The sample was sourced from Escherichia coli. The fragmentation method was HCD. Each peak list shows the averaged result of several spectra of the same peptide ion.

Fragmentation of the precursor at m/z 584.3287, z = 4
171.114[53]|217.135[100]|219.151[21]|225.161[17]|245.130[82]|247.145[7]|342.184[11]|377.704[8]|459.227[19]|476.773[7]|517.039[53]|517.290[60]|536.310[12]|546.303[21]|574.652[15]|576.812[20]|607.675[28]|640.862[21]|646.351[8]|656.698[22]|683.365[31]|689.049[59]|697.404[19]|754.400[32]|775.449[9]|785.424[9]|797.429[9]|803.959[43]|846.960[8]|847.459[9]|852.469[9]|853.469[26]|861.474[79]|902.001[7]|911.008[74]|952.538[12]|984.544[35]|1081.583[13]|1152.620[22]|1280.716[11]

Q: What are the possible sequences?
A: IGVPFVDGGVIKAEVVAHGRGEK
P(correct): 99%

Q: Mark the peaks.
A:
m/z 217.14: internal PF-CO
m/z 245.13: internal PF
m/z 861.47: y17++
m/z 911.01: y18++
m/z 517.29: y20++++ isotope
m/z 689.05: y20+++
m/z 517.04: y20++++
m/z 171.11: b2
m/z 803.96: y16++
m/z 984.54: y19++
m/z 754.40: y7
m/z 683.37: y6
m/z 607.68: y18+++
m/z 853.47: y8
m/z 656.70: y19+++
m/z 1152.62: y11
m/z 219.15: internal FV-CO
m/z 640.86: y12++
m/z 546.30: y5
m/z 576.81: y11++
m/z 697.40: y13++
m/z 459.23: internal PFVD
m/z 574.65: y17+++
m/z 1081.58: y10
m/z 952.54: y9
m/z 536.31: y16+++
m/z 342.18: y6++
m/z 1280.72: y12
m/z 852.47: y17-H2O++
m/z 785.42: b8
m/z 775.45: y15++
m/z 377.70: y7++
m/z 476.77: y9++
m/z 902.00: y18-H2O++
m/z 247.15: internal FV